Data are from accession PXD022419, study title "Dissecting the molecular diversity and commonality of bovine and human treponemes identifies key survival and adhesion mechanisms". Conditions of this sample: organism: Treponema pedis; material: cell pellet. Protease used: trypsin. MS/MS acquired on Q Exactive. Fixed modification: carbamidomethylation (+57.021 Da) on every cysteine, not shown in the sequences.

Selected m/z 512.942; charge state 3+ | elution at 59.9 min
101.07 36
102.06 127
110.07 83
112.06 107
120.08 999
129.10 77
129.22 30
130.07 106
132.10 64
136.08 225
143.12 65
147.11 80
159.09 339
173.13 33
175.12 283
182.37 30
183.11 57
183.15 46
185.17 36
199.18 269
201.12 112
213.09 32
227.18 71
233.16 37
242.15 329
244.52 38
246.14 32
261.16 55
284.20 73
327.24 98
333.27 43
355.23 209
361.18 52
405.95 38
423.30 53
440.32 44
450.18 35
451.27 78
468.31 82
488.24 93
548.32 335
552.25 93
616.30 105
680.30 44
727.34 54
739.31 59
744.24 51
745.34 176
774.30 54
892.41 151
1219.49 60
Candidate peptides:
1) ILGAILFEQTM(ox)ER (confidence 99%)
Calculated monoisotopic mass: 1535.8018 Da; Intensity explained: 56%; Protein match: Fructose-bisphosphate aldolase class 1 (fda, S5ZL84); Location: 78-90; Residues whose order the peaks leave open: L6-E8, T10-E12
Peak annotations:
175.12	y1
552.25	y4
680.30	y5
227.18	b2
284.20	b3
355.23	b4
468.31	b5
488.24	y4-CH4SO
616.30	y5-CH4SO
745.34	y6-CH4SO
892.41	y7-CH4SO
199.18	a2
327.24	a4
440.32	a5
242.15	int(LGA)
101.07	imm(Q)
102.06	imm(E)
120.08	imm(F)